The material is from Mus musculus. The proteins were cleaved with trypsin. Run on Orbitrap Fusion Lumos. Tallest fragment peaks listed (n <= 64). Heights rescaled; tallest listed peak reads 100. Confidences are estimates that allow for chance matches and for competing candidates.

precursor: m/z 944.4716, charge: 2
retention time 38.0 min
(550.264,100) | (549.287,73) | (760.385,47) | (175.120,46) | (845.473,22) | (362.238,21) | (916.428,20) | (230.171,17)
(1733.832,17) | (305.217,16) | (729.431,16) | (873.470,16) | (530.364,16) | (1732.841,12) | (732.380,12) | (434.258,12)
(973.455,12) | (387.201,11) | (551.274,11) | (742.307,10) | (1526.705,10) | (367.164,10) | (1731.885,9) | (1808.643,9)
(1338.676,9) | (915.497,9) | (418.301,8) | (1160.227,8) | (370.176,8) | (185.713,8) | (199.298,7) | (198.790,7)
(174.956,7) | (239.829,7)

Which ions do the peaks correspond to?
175.12: y1+
387.20: y3+
550.26: y4+
916.43: y8+
973.46: y9+
1526.71: y14+
362.24: b1+
729.43: b5+
915.50: b6+
1338.68: b11+
370.18: y3-NH3+
530.36: a3+
367.16: int. PPGD
305.22: cleaved tag

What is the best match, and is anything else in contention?
[TMTpro]-GPVGNWGPPGDYPDR, probability 99%

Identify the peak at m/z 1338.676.
The signal at m/z 1338.676 is annotated b11+: the first 11 residues (GPVGNWGPPGD), charge 1+.

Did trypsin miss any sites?
No, none.

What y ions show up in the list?
y1, y3, y4, y8, y9 and y14.

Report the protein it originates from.
Protein PRRC2A (Prrc2a, Q7TSC1), residues 416 to 430.